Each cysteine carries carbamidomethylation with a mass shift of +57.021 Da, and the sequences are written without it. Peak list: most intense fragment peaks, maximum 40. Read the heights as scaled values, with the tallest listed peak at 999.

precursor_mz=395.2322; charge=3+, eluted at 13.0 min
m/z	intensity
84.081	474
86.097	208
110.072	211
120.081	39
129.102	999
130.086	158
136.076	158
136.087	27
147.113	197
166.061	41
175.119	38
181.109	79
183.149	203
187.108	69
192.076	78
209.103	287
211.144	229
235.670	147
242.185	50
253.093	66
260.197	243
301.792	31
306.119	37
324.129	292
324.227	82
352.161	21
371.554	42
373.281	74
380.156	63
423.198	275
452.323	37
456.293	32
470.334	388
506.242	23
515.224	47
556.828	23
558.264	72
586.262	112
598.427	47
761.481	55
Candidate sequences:
1. AHDVYKPILK [99%]
Theoretical neutral mass: 1182.6761 Da
Share of listed intensity explained: 91%
Backbone bonds with an ion: 9 of 9
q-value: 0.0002
From protein: Acetyl-CoA hydrolase (SMACR_09176, A0A8S8ZFY2)
Taxon: Sordaria macrospora
Observed mass: 1182.675 Da
Residues the ladder does not order: none
Labelled peaks: 129.102 y1-H2O, 84.081 Imm-K-NH3, 470.334 y4, 324.129 b3, 209.103 b2, 423.198 b4, 260.197 y2, 211.144 int(PI), 110.072 Imm-H, 86.097 Imm-L/I, 183.149 int(PI-CO), 147.113 y1, 130.086 y1-NH3, 136.076 Imm-Y, 235.670 y4^2, 586.262 b5, 324.227 int(PIL), 181.109 a2, 373.281 y3, 558.264 a5, 253.093 int(HD), 242.185 y2-H2O, 515.224 int(HDVY), 598.427 y5, 371.554 y9^3, 306.119 b3-H2O, 452.323 y4-H2O, 556.828 y9^2, 352.161 int(HDV)

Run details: The sample under study is from Sordaria macrospora. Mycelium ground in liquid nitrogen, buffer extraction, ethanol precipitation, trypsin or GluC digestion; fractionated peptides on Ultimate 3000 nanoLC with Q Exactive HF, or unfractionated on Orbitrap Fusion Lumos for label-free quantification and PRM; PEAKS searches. Recorded for this sample: strain: R19027 (wild type); genotype: wild type; genome: PRJNA391581; material: mycelium; time: 7 days; medium: BMM liquid medium; method: trypsin digestion, pH 8. Protease used: trypsin.